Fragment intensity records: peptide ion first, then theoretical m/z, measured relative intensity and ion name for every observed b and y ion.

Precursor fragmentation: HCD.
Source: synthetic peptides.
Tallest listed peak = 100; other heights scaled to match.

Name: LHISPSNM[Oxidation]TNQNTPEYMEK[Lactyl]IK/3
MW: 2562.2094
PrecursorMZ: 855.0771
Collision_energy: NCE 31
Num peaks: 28
147.113 34 y1
251.150 100 b2
260.197 20 y2
295.181 1 y4++
318.179 1 b6++
364.234 47 b3
375.201 1 b7++
448.718 4 b8++
451.266 34 b4
460.313 24 y3
499.242 2 b9++
556.264 1 b10++
589.356 27 y4
620.293 9 b11++
635.351 15 b6
720.396 3 y5
727.838 3 b13++
749.394 8 b7
776.365 7 b14++
896.429 6 b8
922.418 3 b16++
997.477 8 b9
1056.982 2 y17++
1100.498 3 y18++
1111.520 10 b10
1239.579 9 b11
1353.622 1 b12
1551.722 1 b14

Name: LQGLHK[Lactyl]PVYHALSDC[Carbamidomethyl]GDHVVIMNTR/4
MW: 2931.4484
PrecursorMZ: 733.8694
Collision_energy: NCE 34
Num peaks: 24
175.119 21 y1
242.150 25 b2
276.167 4 y2
299.171 20 b3
375.219 11 b6++
390.210 8 y3
473.279 3 b8++
485.269 9 y8++
521.250 19 y4
549.314 5 b5
623.341 11 b10++
634.334 44 y5
658.859 8 b11++
696.331 3 y18+++
715.401 7 b12++
733.403 100 y6
749.430 16 b6
816.431 9 b14++
832.471 41 y7
945.552 9 b8
969.530 10 y8
994.459 4 y17++
1108.615 16 b9
1141.578 7 y10

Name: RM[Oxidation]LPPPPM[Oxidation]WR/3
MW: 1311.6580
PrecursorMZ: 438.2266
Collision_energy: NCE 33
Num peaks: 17
152.576 2 b2++
175.119 16 y1
209.118 6 b3++
257.644 9 b4++
303.147 1 y4++
304.144 15 b2
306.170 1 b5++
351.673 2 y5++
361.198 3 y2
400.200 1 y6++
417.228 100 b3
508.234 2 y3
514.281 4 b4
605.286 21 y4
611.333 2 b5
702.339 13 y5
799.392 3 y6

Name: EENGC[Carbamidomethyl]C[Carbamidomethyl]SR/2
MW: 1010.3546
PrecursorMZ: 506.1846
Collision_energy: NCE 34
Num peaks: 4
175.119 100 y1
259.092 3 b2
377.142 15 y6++
430.157 9 b4

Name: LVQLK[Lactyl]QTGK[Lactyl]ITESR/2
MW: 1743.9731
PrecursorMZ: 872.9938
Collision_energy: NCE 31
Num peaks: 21
175.119 100 y1
213.160 26 b2
262.151 36 y2
341.218 95 b3
391.194 30 y3
442.266 26 b7++
454.302 26 b4
492.241 48 y4
605.325 41 y5
646.346 21 y10++
654.419 18 b5
702.888 4 y11++
805.441 27 y6
862.463 50 y7
883.525 2 b7
963.511 56 y8
1091.569 87 y9
1140.662 6 b9
1291.685 50 y10
1404.769 25 y11
1532.828 5 y12

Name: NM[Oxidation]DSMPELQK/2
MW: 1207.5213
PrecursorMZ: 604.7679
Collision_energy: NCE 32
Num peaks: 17
147.113 33 y1
262.086 29 b2
275.171 15 y2
307.679 3 y5++
377.113 11 b3
388.255 14 y3
464.145 9 b4
517.298 5 y4
547.746 3 y9++
595.185 2 b5
614.351 100 y5
745.391 14 y6
821.280 1 b7
832.423 25 y7
934.365 1 b8
947.450 36 y8
1094.486 1 y9